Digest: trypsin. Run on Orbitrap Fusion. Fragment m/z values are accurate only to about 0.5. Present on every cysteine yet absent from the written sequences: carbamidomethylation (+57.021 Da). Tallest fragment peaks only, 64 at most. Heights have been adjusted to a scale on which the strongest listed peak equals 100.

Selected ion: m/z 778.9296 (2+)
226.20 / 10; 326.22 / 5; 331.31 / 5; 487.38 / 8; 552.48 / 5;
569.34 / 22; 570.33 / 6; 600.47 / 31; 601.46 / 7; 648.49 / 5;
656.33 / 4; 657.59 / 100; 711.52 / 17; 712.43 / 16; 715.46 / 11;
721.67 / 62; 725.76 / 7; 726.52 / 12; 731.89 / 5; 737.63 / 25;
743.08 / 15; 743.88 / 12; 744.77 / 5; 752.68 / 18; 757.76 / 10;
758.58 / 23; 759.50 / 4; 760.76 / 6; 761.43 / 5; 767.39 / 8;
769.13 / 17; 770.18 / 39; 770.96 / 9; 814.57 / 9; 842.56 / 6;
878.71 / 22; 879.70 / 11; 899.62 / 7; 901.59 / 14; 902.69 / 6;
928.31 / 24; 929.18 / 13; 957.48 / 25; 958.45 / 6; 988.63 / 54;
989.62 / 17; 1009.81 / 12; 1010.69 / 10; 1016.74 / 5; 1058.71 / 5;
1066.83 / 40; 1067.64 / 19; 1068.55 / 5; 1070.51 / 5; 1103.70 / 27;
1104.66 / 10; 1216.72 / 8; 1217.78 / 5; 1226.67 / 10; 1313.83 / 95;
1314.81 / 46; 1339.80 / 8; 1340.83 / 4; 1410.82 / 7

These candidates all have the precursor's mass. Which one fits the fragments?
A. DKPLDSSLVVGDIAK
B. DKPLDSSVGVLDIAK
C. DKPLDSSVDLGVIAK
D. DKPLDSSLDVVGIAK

Option C, DKPLDSSVDLGVIAK. Matching b and y ions: 16 for A, 19 for B, 22 for C and 18 for D.

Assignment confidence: secure, 99%
Assigned peaks: 657.59 -> y_13^2, 1313.83 -> y_13, 721.67 -> y_14^2, 988.63 -> y_10, 1314.81 -> y_13 13C, 770.18 -> precursor-H2O^2, 600.47 -> y_6, 1103.70 -> y_11, 957.48 -> b_9, 569.34 -> b_5, 989.62 -> y_10 13C, 901.59 -> y_9, 715.46 -> y_7, 1104.66 -> y_11 13C, 226.20 -> b_2-H2O, 1226.67 -> b_12, 814.57 -> y_8, 487.38 -> y_5, 1339.80 -> b_13, 1216.72 -> y_12, 601.46 -> y_6 13C, 1410.82 -> b_14, 570.33 -> b_5 13C, 842.56 -> b_8, 902.69 -> y_9 13C, 958.45 -> b_9 13C, 1070.51 -> b_10, 1217.78 -> y_12 13C, 331.31 -> y_3, 648.49 -> y_13-H2O^2, 656.33 -> b_6, 1340.83 -> b_13 13C